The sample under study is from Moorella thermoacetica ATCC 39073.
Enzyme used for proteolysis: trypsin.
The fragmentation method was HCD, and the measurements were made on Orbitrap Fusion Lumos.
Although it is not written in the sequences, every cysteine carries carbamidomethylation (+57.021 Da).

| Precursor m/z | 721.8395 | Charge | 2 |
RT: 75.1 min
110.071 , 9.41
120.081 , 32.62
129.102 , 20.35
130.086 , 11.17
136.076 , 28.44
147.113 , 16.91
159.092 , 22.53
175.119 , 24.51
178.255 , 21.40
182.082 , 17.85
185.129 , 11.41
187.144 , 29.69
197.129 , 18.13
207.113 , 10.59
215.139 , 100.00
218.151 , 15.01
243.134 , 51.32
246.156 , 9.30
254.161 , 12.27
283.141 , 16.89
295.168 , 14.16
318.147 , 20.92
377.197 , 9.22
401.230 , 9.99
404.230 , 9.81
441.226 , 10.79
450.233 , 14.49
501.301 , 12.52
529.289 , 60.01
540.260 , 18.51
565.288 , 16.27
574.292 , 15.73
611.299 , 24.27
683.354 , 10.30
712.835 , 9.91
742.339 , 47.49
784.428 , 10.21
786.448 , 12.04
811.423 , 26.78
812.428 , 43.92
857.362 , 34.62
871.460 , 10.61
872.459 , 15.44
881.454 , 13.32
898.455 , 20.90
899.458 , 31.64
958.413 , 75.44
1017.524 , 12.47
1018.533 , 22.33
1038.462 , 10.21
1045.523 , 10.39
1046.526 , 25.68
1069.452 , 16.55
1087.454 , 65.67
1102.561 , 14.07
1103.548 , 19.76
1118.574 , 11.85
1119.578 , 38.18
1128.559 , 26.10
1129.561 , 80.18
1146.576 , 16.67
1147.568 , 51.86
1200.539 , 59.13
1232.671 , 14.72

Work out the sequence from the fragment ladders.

The precursor, m/z 721.8395 with charge state 2+, has neutral mass 1441.664 Da.

With water plus a proton (19.018) as the starting point, the y ladder from the C-terminus reads:
y1 175.119: +156.101 = R
y2 246.156: +71.037 = A
y3 377.197: +131.041 = M
y4 540.260: +163.063 = Y
y5 611.299: +71.039 = A
y6 742.339: +131.040 = M
y7 857.362: +115.023 = D
y8 958.413: +101.051 = T
y9 1087.454: +129.041 = E
y10 1200.539: +113.085 = L/I
How far from the last y ion to MH+? 242.13 = perhaps E + L/I, or K + N (order unknown)

Partial sequence: <gap 242.13>LETDMAYMAR. L is written for L/I.

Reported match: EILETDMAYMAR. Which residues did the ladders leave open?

EI accounts for the 242.13 gap (calc. 242.127).
Peptide mass: 1441.658 Da (calculated).

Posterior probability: 0.99
Identified fragments:
136.076 → Imm-Y
175.119 → y1
215.139 → a2
243.134 → b2
246.156 → y2
377.197 → y3
540.260 → y4
611.299 → y5
712.835 → parent-H2O²⁺
742.339 → y6
857.362 → y7
958.413 → y8
1069.452 → y9-H2O
1087.454 → y9
1200.539 → y10